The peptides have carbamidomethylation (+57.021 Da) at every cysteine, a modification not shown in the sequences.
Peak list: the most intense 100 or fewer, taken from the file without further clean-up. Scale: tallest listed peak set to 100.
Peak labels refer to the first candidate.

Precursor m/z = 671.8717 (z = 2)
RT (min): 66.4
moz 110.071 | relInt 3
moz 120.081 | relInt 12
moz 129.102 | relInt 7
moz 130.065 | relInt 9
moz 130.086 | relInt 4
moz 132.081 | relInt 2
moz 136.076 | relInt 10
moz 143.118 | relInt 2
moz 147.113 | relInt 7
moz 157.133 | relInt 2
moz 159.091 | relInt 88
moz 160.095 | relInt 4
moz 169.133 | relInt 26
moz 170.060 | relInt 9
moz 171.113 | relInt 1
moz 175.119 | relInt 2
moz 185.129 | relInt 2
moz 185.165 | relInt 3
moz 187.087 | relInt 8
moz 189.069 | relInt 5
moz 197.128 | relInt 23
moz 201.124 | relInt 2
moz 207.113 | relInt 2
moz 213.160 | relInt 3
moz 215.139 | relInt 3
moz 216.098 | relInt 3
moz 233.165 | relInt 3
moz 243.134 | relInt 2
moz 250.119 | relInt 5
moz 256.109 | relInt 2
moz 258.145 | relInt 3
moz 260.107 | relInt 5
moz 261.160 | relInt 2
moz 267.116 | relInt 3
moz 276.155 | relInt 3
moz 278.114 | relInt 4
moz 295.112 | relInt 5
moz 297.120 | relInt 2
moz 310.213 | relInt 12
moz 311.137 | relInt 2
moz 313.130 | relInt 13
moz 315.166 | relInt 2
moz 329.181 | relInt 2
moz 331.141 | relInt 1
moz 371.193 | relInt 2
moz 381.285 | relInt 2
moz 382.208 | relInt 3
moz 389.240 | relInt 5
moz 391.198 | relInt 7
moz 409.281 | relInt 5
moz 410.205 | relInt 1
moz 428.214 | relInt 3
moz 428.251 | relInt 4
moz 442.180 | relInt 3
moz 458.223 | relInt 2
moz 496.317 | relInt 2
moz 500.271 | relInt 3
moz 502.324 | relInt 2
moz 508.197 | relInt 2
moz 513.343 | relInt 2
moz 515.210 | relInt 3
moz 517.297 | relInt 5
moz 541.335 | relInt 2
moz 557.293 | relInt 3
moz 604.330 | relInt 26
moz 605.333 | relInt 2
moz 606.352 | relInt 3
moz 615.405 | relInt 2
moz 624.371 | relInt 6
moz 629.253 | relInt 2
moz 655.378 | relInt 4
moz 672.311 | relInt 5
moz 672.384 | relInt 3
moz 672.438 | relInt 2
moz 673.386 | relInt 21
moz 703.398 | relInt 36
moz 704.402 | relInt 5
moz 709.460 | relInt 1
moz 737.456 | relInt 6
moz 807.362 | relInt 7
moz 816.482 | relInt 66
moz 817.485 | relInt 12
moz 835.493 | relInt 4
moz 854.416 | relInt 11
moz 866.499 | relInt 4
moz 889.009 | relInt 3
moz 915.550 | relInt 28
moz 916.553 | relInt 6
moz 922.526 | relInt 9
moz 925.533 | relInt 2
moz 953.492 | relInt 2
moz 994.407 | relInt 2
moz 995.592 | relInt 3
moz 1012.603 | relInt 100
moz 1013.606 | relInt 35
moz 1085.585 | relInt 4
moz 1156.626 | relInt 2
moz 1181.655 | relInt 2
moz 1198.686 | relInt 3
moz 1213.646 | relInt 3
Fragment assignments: y1-H2O = 129.102, y1-NH3 = 130.086, y1 = 147.113, imm(W) = 159.091, imm(W) 13C = 160.095, internal PV-CO = 169.133, internal VI-CO = 185.165, internal PV = 197.128, internal VI = 213.160, internal LE-CO = 215.139, internal SQ = 216.098, internal LE = 243.134, y2-H2O = 258.145, y2 = 276.155, internal PVI = 310.213, b3-H2O = 313.130, internal VSQ = 315.166, internal SQL = 329.181, b3 = 331.141, internal QLE = 371.193, y3 = 389.240, internal PVIV = 409.281, internal IVSQ = 428.251, internal SQLE = 458.223, y4-NH3 = 500.271, y4 = 517.297, y5 = 604.330, y5 13C = 605.333, internal PVIVSQ = 624.371, y6 = 703.398, y6 13C = 704.402, y7 = 816.482, y7 13C = 817.485, y8 = 915.550, y8 13C = 916.553, y9 = 1012.603, y9 13C = 1013.606, y10-NH3 = 1181.655, y10 = 1198.686
Top candidate: GSWPVIVSQLEK
Est. probability: 0.99
Modifications: none | Chemical formula: C62H99N15O18 | Calculated mass: 1341.7293 Da | Intensity explained: 70% | Bonds covered: 10 of 11 | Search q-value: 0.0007 | Measured neutral mass: 1341.729 Da | Residues whose order the peaks leave open: G1-S2

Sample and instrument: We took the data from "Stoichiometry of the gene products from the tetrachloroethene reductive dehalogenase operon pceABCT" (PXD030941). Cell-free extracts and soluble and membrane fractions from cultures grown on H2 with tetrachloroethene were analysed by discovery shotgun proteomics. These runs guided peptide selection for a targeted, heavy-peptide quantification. Enzymatic digestion was performed using trypsin. For these measurements the instrument was Orbitrap Exploris 480.